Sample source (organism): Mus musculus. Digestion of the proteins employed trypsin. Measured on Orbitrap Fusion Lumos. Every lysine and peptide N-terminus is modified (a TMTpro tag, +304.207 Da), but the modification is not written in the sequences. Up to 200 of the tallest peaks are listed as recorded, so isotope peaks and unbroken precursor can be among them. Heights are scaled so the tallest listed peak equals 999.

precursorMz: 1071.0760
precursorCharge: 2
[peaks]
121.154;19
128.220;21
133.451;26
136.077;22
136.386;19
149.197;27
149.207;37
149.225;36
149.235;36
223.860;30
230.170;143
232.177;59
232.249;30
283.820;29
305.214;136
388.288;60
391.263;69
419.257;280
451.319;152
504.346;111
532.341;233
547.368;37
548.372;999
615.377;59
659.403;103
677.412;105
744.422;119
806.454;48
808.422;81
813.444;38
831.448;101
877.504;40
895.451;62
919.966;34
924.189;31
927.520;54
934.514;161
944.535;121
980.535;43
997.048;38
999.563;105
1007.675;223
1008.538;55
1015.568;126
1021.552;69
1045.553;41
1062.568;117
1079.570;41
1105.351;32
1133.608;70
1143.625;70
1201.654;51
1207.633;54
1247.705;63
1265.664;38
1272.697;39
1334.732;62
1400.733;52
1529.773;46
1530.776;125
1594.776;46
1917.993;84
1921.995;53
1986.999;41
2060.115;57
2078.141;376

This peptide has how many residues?
It contains 14 residues.

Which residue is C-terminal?
K, lysine.

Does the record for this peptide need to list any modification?
Yes. To be listed: oxidation on M3.

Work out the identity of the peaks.
451.319 is y1+, 548.372 is y2+, 677.412 is y3+, 806.454 is y4+, 877.504 is y5+, 934.514 is y6+, 1062.568 is y7+, 1133.608 is y8+, 419.257 is b1+, 532.341 is b2+, 808.422 is b4+, 895.451 is b5+, 1008.538 is b6+, 1079.570 is b7+, 1207.633 is b8+, 659.403 is y3-H2O+, 1045.553 is y7-NH3+, 615.377 is b3-CH4SO+, 744.422 is b4-CH4SO+, 831.448 is b5-CH4SO+, 944.535 is b6-CH4SO+, 1015.568 is b7-CH4SO+, 1143.625 is b8-CH4SO+, 1400.733 is b11-CH4SO+, 1529.773 is b12-CH4SO+, 391.263 is a1+, 504.346 is a2+, 980.535 is a6+, 305.214 is whole tag

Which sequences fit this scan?
NLM[+15.9949]ESLAQGAEEPK
P(correct): 0.99